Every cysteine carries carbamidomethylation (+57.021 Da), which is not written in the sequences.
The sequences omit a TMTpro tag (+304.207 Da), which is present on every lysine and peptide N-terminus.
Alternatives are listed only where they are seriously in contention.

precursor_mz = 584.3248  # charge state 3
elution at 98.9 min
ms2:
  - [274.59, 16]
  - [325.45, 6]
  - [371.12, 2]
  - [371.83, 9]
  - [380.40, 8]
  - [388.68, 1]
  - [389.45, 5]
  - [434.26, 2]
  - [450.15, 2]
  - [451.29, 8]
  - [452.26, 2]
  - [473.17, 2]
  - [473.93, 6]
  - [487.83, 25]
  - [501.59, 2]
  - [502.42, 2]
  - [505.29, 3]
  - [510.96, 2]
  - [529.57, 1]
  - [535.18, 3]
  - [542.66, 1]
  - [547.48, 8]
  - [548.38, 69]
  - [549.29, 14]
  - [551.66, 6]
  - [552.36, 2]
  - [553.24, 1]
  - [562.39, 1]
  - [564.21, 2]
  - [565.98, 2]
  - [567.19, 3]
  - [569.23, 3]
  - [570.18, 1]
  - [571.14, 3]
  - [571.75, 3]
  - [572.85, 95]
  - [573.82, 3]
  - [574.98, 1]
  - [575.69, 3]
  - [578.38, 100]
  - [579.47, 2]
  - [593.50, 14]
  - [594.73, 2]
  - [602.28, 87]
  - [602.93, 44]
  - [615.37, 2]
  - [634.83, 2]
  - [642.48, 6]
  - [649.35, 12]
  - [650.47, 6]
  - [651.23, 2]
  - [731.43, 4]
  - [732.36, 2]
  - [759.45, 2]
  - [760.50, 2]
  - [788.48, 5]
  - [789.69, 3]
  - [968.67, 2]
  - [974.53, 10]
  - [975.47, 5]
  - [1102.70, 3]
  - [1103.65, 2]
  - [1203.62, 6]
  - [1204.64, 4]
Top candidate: EAPEGWQTPK
Conf.: 0.99
PTMs: only the fixed ones; Calculated mass: 1749.9547 Da; Protein: Small ribosomal subunit protein mS38 (AURKAIP1, Q9NWT8); Residues: 184-193; Protein's organism: Homo sapiens; Measured neutral mass: 1749.953 Da; Stretches of unproven order: E1-A2, P3-E4
Fragment annotation: y2 2+ = 274.59; y4 2+ = 389.45; y1 = 451.29; y1 isotope = 452.26; b6 2+ = 487.83; b2 = 505.29; y2 = 548.38; y2 isotope = 549.29; precursor-H2O 3+ = 578.38; b8-H2O 2+ = 593.50; b8 2+ or b3 = 602.28; y3 = 649.35; y3 isotope = 650.47; b4 = 731.43; b4 isotope = 732.36; b5 = 788.48; b6 = 974.53; b6 isotope = 975.47; b7 = 1102.70; b7 isotope = 1103.65; b8 = 1203.62; b8 isotope = 1204.64

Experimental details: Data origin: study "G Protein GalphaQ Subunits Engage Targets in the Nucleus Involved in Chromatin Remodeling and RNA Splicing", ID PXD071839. The material is from Homo sapiens. Recorded for this sample: strain: HEK293A; material: cells; extract: streptavidin pulldown of biotinylated proteins; multiplexed conditions: Galphaq(Q209L)-TurboID, Galphaq(wild type)-TurboID, TurboID-CaaX control. enzyme=trypsin. Instrument: Orbitrap Fusion, CID. Expect fragment mass errors of up to 0.5 m/z.